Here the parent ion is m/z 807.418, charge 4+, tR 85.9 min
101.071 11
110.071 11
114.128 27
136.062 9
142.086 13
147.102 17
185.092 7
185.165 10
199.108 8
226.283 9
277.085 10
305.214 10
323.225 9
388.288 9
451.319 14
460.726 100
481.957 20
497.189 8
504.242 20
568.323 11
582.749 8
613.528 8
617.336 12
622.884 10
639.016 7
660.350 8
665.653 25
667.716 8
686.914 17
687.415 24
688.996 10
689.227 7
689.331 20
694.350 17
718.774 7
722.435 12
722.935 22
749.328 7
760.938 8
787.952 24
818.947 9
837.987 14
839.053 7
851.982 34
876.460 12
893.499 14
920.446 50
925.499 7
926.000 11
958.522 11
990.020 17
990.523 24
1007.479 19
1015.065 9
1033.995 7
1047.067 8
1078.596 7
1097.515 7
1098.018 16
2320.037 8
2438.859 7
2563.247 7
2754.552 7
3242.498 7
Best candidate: (tmtpro)-K(tmtpro)HQELQAMQM(ox)ELQSPEY(ph)K(tmtpro)
Reliability: 99%
Mods: a TMTpro tag on the N-terminus, a TMTpro tag on K1, oxidation on M10, phosphorylation on Y17 and a TMTpro tag on K18
Molecular formula: C119[13C]21H228N29[15N]6O44PS2
Calculated monoisotopic mass: 3225.6385 Da
Explained intensity: 57%
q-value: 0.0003
Source protein: ALK tyrosine kinase receptor (ALK, Q9UM73)
Residues: 1062-1079
Protein's organism: Homo sapiens
Residues whose order the peaks leave open: K1-L5, L12-Q13, P15-E16
Fragment annotation: imm Q 101.071 | imm H 110.071 | internal SP 185.092 | internal M(ox)E 277.085 | tag ion 305.214 | y1 451.319 | y4++ 460.726 | b7+++ 481.957 | y5++ 504.242 | b9+++ 568.323 | b10+++ 617.336 | b5++ 622.884 | b11+++ 660.350 | b6++ 686.914 | b6++ isotope 687.415 | y8++ 689.331 | y2 694.350 | b7++ 722.435 | b8++ 787.952 | b9++ 851.982 | y4 920.446 | b10++ 925.499 | b10++ isotope 926.000 | b11++ 990.020 | b11++ isotope 990.523 | y5 1007.479

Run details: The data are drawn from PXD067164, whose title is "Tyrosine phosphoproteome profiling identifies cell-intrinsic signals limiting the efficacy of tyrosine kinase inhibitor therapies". Taxonomy: Homo sapiens. Experimental condition: material: cultured cancer cells; medium: RPMI-1640 with 10% FBS; extract: phosphotyrosine peptide immunoprecipitation then Fe-NTA enrichment. Digestion was done with trypsin. Instrument = Orbitrap Exploris 480; fragmentation = HCD.